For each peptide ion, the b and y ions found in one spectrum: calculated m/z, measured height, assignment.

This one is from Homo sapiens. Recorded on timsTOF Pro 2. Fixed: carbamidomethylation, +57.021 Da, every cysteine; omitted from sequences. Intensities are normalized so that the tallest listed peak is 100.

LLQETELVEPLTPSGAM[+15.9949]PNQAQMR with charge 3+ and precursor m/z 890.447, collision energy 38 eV
BEGIN PEAKS
#1 355.234 (35) [b(3)]
#2 422.708 (56) [y(7)²⁺]
#3 434.218 (39) [y(3)]
#4 484.277 (41) [b(4)]
#5 496.226 (70) [y(8)²⁺]
#6 505.255 (56) [y(4)]
#7 585.324 (44) [b(5)]
#8 633.314 (60) [y(5)]
#9 652.298 (39) [y(12)²⁺]
#10 702.822 (57) [y(13)²⁺]
#11 714.367 (100) [b(6)]
#12 747.357 (43) [y(6)]
#13 807.890 (97) [y(15)²⁺]
#14 827.451 (45) [b(7)]
#15 844.409 (90) [y(7)]
#16 872.411 (78) [y(16)²⁺]
#17 921.945 (54) [y(17)²⁺]
#18 926.519 (72) [b(8)]
#19 978.487 (52) [y(18)²⁺]
#20 991.445 (43) [y(8)]
#21 1055.562 (30) [b(9)]
#22 1062.482 (38) [y(9)]
#23 1119.503 (31) [y(10)]
#24 1152.615 (36) [b(10)]
#25 1206.535 (42) [y(11)]
#26 1303.588 (40) [y(12)]
#27 1366.746 (6) [b(12)]
#28 1404.636 (32) [y(13)]
END PEAKS

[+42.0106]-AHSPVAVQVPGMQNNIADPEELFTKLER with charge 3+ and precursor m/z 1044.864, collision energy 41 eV
BEGIN PEAKS
#1 338.146 (100) [b(3)]
#2 605.304 (46) [b(6)]
#3 631.343 (82) [y(10)²⁺]
#4 688.856 (84) [y(11)²⁺]
#5 704.373 (23) [b(7)]
#6 793.457 (39) [y(6)]
#7 832.431 (82) [b(8)]
#8 906.541 (37) [y(7)]
#9 931.500 (49) [b(9)]
#10 1035.583 (46) [y(8)]
#11 1101.547 (49) [y(19)²⁺]
#12 1215.110 (49) [y(21)²⁺]
#13 1216.614 (70) [b(12)]
#14 1300.163 (86) [y(23)²⁺]
#15 1344.673 (89) [b(13)]
#16 1398.224 (38) [y(25)²⁺]
END PEAKS

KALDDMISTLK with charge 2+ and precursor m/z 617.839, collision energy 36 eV
BEGIN PEAKS
#1 200.139 (6) [b(2)]
#2 260.197 (96) [y(2)]
#3 361.245 (100) [y(3)]
#4 448.277 (39) [y(4)]
#5 543.277 (45) [b(5)]
#6 561.361 (48) [y(5)]
#7 674.318 (51) [b(6)]
#8 692.401 (40) [y(6)]
#9 787.402 (48) [b(7)]
#10 807.428 (26) [y(7)]
#11 874.434 (38) [b(8)]
#12 922.455 (41) [y(8)]
#13 975.482 (43) [b(9)]
#14 1035.539 (49) [y(9)]
#15 1088.566 (34) [b(10)]
#16 1106.576 (58) [y(10)]
END PEAKS

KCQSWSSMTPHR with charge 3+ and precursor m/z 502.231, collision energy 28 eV
BEGIN PEAKS
#1 312.178 (43) [y(2)]
#2 409.231 (100) [y(3)]
#3 504.223 (25) [b(4)]
#4 510.278 (93) [y(4)]
#5 548.731 (50) [b(9)²⁺]
#6 641.319 (53) [y(5)]
#7 690.303 (59) [b(5)]
#8 728.351 (47) [y(6)]
#9 815.383 (76) [y(7)]
#10 864.367 (67) [b(7)]
END PEAKS

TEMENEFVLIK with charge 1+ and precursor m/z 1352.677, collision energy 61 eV
BEGIN PEAKS
#1 147.113 (13) [y(1)]
#2 472.349 (99) [y(4)]
#3 734.266 (93) [b(6)]
#4 748.460 (81) [y(6)]
#5 862.503 (77) [y(7)]
#6 881.335 (100) [b(7)]
#7 980.403 (54) [b(8)]
#8 1093.487 (55) [b(9)]
END PEAKS

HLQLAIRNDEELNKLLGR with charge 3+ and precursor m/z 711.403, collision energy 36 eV
BEGIN PEAKS
#1 251.150 (78) [b(2)]
#2 345.224 (42) [y(3)]
#3 379.209 (32) [b(3)]
#4 458.309 (29) [y(4)]
#5 471.790 (43) [y(8)²⁺]
#6 492.293 (45) [b(4)]
#7 531.296 (66) [b(9)²⁺]
#8 536.311 (58) [y(9)²⁺]
#9 563.330 (51) [b(5)]
#10 586.404 (70) [y(5)]
#11 595.817 (54) [b(10)²⁺]
#12 660.339 (34) [b(11)²⁺]
#13 700.446 (58) [y(6)]
#14 716.881 (40) [b(12)²⁺]
#15 728.897 (75) [y(12)²⁺]
#16 773.902 (52) [b(13)²⁺]
#17 785.439 (29) [y(13)²⁺]
#18 813.531 (57) [y(7)]
#19 820.958 (92) [y(14)²⁺]
#20 877.500 (91) [y(15)²⁺]
#21 894.492 (46) [b(15)²⁺]
#22 941.529 (56) [y(16)²⁺]
#23 942.573 (28) [y(8)]
#24 951.034 (48) [b(16)²⁺]
#25 979.545 (59) [b(17)²⁺]
#26 998.071 (100) [y(17)²⁺]
#27 1061.585 (33) [b(9)]
#28 1071.616 (64) [y(9)]
#29 1186.643 (21) [y(10)]
END PEAKS

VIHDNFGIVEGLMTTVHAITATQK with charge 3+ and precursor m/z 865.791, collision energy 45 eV
BEGIN PEAKS
#1 213.160 (9) [b(2)]
#2 275.171 (15) [y(2)]
#3 290.148 (1) [b(5)²⁺]
#4 350.219 (90) [b(3)]
#5 363.682 (3) [b(6)²⁺]
#6 376.219 (43) [y(3)]
#7 392.193 (16) [b(7)²⁺]
#8 435.246 (23) [y(8)²⁺]
#9 447.256 (21) [y(4)]
#10 448.735 (11) [b(8)²⁺]
#11 465.246 (42) [b(4)]
#12 484.780 (16) [y(9)²⁺]
#13 498.269 (1) [b(9)²⁺]
#14 535.304 (16) [y(10)²⁺]
#15 548.304 (43) [y(5)]
#16 562.790 (11) [b(10)²⁺]
#17 579.289 (42) [b(5)]
#18 585.828 (14) [y(11)²⁺]
#19 591.301 (35) [b(11)²⁺]
#20 647.843 (18) [b(12)²⁺]
#21 651.348 (29) [y(12)²⁺]
#22 661.388 (31) [y(6)]
#23 707.890 (13) [y(13)²⁺]
#24 713.363 (7) [b(13)²⁺]
#25 726.357 (43) [b(6)]
#26 732.425 (89) [y(7)]
#27 736.401 (30) [y(14)²⁺]
#28 763.887 (21) [b(14)²⁺]
#29 783.378 (74) [b(7)]
#30 800.922 (15) [y(15)²⁺]
#31 814.411 (5) [b(15)²⁺]
#32 850.456 (42) [y(16)²⁺]
#33 863.945 (10) [b(16)²⁺]
#34 869.484 (100) [y(8)]
#35 896.462 (69) [b(8)]
#36 906.998 (11) [y(17)²⁺]
#37 932.475 (24) [b(17)²⁺]
#38 935.509 (22) [y(18)²⁺]
#39 967.993 (21) [b(18)²⁺]
#40 968.552 (41) [y(9)]
#41 995.531 (38) [b(9)]
#42 1009.043 (27) [y(19)²⁺]
#43 1024.535 (21) [b(19)²⁺]
#44 1066.064 (17) [y(20)²⁺]
#45 1069.600 (42) [y(10)]
#46 1075.059 (7) [b(20)²⁺]
#47 1110.578 (7) [b(21)²⁺]
#48 1123.578 (32) [y(21)²⁺]
#49 1124.573 (40) [b(10)]
#50 1161.102 (11) [b(22)²⁺]
#51 1170.648 (61) [y(11)]
#52 1181.595 (56) [b(11)]
#53 1192.107 (25) [y(22)²⁺]
#54 1225.131 (6) [b(23)²⁺]
#55 1248.649 (3) [y(23)²⁺]
#56 1294.679 (25) [b(12)]
#57 1301.688 (28) [y(12)]
#58 1414.772 (8) [y(13)]
#59 1425.719 (10) [b(13)]
#60 1471.794 (12) [y(14)]
#61 1526.767 (8) [b(14)]
#62 1600.836 (11) [y(15)]
#63 1627.815 (2) [b(15)]
#64 1699.905 (7) [y(16)]
END PEAKS

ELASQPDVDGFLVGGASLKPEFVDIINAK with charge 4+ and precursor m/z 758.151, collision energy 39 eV
BEGIN PEAKS
#1 218.150 (14) [y(2)]
#2 243.134 (5) [b(2)]
#3 314.171 (8) [b(3)]
#4 332.193 (15) [y(3)]
#5 401.203 (9) [b(4)]
#6 445.277 (10) [y(4)]
#7 460.266 (4) [y(8)²⁺]
#8 529.262 (20) [b(5)]
#9 558.361 (24) [y(5)]
#10 573.314 (8) [y(10)²⁺]
#11 626.314 (8) [b(6)]
#12 637.361 (13) [y(11)²⁺]
#13 673.388 (12) [y(6)]
#14 693.903 (8) [y(12)²⁺]
#15 737.419 (22) [y(13)²⁺]
#16 741.341 (24) [b(7)]
#17 772.456 (9) [y(7)]
#18 772.938 (7) [y(14)²⁺]
#19 801.448 (33) [y(15)²⁺]
#20 829.959 (100) [y(16)²⁺]
#21 840.410 (12) [b(8)]
#22 879.493 (51) [y(17)²⁺]
#23 919.525 (5) [y(8)]
#24 936.035 (23) [y(18)²⁺]
#25 955.437 (8) [b(9)]
#26 1009.570 (8) [y(19)²⁺]
#27 1012.458 (26) [b(10)]
#28 1038.080 (10) [y(20)²⁺]
#29 1048.567 (7) [y(9)]
#30 1095.594 (7) [y(21)²⁺]
#31 1129.571 (6) [b(22)²⁺]
#32 1145.620 (35) [y(10)]
#33 1159.527 (12) [b(11)]
#34 1202.642 (4) [y(23)²⁺]
#35 1272.611 (10) [b(12)]
#36 1273.715 (6) [y(11)]
#37 1358.713 (1) [y(26)²⁺]
#38 1386.799 (4) [y(12)]
#39 1473.831 (2) [y(13)]
END PEAKS

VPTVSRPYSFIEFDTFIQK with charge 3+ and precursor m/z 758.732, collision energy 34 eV
BEGIN PEAKS
#1 298.176 (30) [b(3)]
#2 567.801 (47) [b(10)²⁺]
#3 624.343 (65) [b(11)²⁺]
#4 636.372 (33) [y(5)]
#5 640.378 (25) [b(6)]
#6 687.851 (41) [y(11)²⁺]
#7 688.864 (61) [b(12)²⁺]
#8 751.398 (12) [y(6)]
#9 762.398 (35) [b(13)²⁺]
#10 895.959 (26) [y(14)²⁺]
#11 898.467 (36) [y(7)]
#12 939.475 (39) [y(15)²⁺]
#13 989.009 (100) [y(16)²⁺]
#14 1027.510 (34) [y(8)]
#15 1039.533 (63) [y(17)²⁺]
#16 1134.594 (19) [b(10)]
#17 1247.678 (51) [b(11)]
END PEAKS

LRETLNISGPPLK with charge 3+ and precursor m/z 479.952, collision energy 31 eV
BEGIN PEAKS
#1 357.250 (45) [y(3)]
#2 454.302 (18) [y(4)]
#3 500.283 (48) [b(4)]
#4 511.324 (33) [y(5)]
#5 598.356 (28) [y(6)]
#6 613.367 (100) [b(5)]
#7 646.372 (43) [b(12)²⁺]
#8 711.440 (29) [y(7)]
#9 727.410 (87) [b(6)]
#10 825.483 (50) [y(8)]
END PEAKS

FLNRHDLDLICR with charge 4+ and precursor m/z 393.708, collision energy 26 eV
BEGIN PEAKS
#1 335.150 (54) [y(2)]
#2 392.198 (69) [b(6)²⁺]
#3 448.234 (30) [y(3)]
#4 506.254 (100) [b(8)²⁺]
#5 531.304 (46) [b(4)]
#6 561.318 (22) [y(4)]
#7 668.363 (41) [b(5)]
#8 676.345 (49) [y(5)]
#9 783.390 (23) [b(6)]
#10 896.474 (19) [b(7)]
#11 904.456 (20) [y(7)]
#12 1011.501 (34) [b(8)]
#13 1124.585 (5) [b(9)]
END PEAKS

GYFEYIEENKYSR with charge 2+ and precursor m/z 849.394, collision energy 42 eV
BEGIN PEAKS
#1 221.092 (11) [b(2)]
#2 262.151 (10) [y(2)]
#3 368.160 (13) [b(3)]
#4 425.214 (22) [y(3)]
#5 497.203 (9) [b(4)]
#6 553.309 (8) [y(4)]
#7 660.266 (32) [b(5)]
#8 667.352 (29) [y(5)]
#9 773.350 (7) [b(6)]
#10 796.395 (46) [y(6)]
#11 902.393 (5) [b(7)]
#12 925.437 (100) [y(7)]
#13 1031.436 (10) [b(8)]
#14 1038.521 (65) [y(8)]
#15 1145.479 (6) [b(9)]
#16 1201.585 (50) [y(9)]
#17 1273.573 (5) [b(10)]
#18 1330.627 (16) [y(10)]
#19 1436.637 (2) [b(11)]
#20 1477.696 (15) [y(11)]
END PEAKS

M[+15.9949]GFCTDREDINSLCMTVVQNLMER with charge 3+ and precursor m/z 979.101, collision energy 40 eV
BEGIN PEAKS
#1 304.162 (75) [y(2)]
#2 435.202 (54) [y(3)]
#3 564.708 (6) [b(9)²⁺]
#4 621.250 (33) [b(10)²⁺]
#5 662.329 (41) [y(5)]
#6 678.271 (63) [b(11)²⁺]
#7 690.825 (100) [y(11)²⁺]
#8 721.787 (33) [b(12)²⁺]
#9 728.238 (24) [b(6)]
#10 778.329 (48) [b(13)²⁺]
#11 790.388 (48) [y(6)]
#12 847.905 (61) [y(14)²⁺]
#13 858.345 (40) [b(14)²⁺]
#14 889.456 (77) [y(7)]
#15 923.865 (51) [b(15)²⁺]
#16 974.389 (48) [b(16)²⁺]
#17 988.524 (77) [y(8)]
#18 1023.923 (33) [b(17)²⁺]
#19 1073.457 (75) [b(18)²⁺]
#20 1089.572 (37) [y(9)]
#21 1128.408 (42) [b(9)]
#22 1137.487 (6) [b(19)²⁺]
#23 1220.613 (65) [y(10)]
#24 1241.493 (40) [b(10)]
#25 1251.050 (56) [b(21)²⁺]
#26 1316.570 (46) [b(22)²⁺]
#27 1355.536 (56) [b(11)]
#28 1366.119 (6) [y(22)²⁺]
#29 1380.643 (25) [y(11)]
#30 1555.652 (22) [b(13)]
END PEAKS

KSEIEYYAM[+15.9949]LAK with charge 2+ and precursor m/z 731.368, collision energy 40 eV
BEGIN PEAKS
#1 218.150 (39) [y(2)]
#2 345.177 (67) [b(3)]
#3 458.261 (78) [b(4)]
#4 478.269 (71) [y(4)]
#5 549.307 (95) [y(5)]
#6 587.304 (96) [b(5)]
#7 712.370 (55) [y(6)]
#8 750.367 (67) [b(6)]
#9 875.433 (49) [y(7)]
#10 913.430 (50) [b(7)]
#11 984.467 (59) [b(8)]
#12 1004.476 (46) [y(8)]
#13 1117.560 (100) [y(9)]
#14 1131.503 (28) [b(9)]
#15 1246.602 (17) [y(10)]
#16 1315.624 (33) [b(11)]
#17 1333.634 (35) [y(11)]
END PEAKS